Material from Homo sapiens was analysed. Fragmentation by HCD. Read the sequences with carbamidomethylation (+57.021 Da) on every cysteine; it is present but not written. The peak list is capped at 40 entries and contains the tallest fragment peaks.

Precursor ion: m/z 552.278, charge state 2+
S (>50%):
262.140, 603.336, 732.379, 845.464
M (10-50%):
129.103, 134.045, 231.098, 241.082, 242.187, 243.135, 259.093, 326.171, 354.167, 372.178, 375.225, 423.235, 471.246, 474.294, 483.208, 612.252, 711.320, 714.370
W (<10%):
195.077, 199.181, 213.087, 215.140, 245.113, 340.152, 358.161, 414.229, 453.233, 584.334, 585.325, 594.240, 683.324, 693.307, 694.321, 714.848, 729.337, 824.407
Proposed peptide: EELEEVIKD
Estimated confidence: 99%
PTMs: none
Cleavages seen: 7 of 8
Organism: Homo sapiens
Measured neutral mass: 1102.541 Da
Order taken from the database: none
Annotation: y2+ (262.140), y6+ (732.379), y5+ (603.336), y7+ (845.464), b2+ (259.093), b5-H2O+ (612.252), y3+ (375.225), b3-H2O+ (354.167), b6-H2O+ (711.320), y4+ (474.294), int. EL (243.135), b2-H2O+ (241.082), b4-H2O+ (483.208), a2+ (231.098), b3+ (372.178), y7++ (423.235), y6-H2O+ (714.370), int. IK (242.187), int. LEEV (471.246), y1+ (134.045), b6+ (729.337), y7-H2O++ (414.229), int. EEV (358.161), b7-H2O+ (824.407), y5-H2O+ (585.325), y2-NH3+ (245.113), int. EEV-H2O (340.152), int. EL-CO (215.140)